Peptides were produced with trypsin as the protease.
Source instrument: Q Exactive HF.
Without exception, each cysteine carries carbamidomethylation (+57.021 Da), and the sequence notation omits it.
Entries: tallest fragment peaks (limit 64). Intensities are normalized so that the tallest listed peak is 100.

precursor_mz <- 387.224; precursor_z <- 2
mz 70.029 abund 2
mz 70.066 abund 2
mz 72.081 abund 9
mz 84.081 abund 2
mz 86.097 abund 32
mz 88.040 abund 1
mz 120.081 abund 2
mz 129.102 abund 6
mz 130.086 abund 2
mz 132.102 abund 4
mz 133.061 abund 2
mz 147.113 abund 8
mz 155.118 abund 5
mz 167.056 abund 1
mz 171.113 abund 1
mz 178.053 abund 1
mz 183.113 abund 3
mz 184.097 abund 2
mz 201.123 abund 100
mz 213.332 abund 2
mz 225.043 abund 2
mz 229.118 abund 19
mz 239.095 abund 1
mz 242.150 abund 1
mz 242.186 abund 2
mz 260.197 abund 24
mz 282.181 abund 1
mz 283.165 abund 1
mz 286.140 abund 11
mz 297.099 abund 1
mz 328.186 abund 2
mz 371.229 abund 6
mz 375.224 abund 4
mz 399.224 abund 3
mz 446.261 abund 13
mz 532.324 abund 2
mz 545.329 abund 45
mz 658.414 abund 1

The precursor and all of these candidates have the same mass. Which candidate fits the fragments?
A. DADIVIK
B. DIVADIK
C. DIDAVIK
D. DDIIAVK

Choose B, DIVADIK. Counting the matched b and y ions gives 3 for A, 9 for B, 5 for C and 2 for D.

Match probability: 99%
Annotated peaks: 147.113 is y1+ +K, 260.197 is y2+ +I, 375.224 is y3+ +D, 446.261 is y4+ +A, 545.329 is y5+ +V, 658.414 is y6+ +I, 229.118 is b2+ +DI, 328.186 is b3+ +V, 399.224 is b4+ +A, 129.102 is y1-H2O+, 130.086 is y1-NH3+, 242.186 is y2-H2O+, 88.040 is a1+, 201.123 is a2+, 371.229 is a4+, 171.113 is int. VA, 286.140 is int. VAD, 72.081 is immonium V, 84.081 is immonium K-NH3, 86.097 is immonium L/I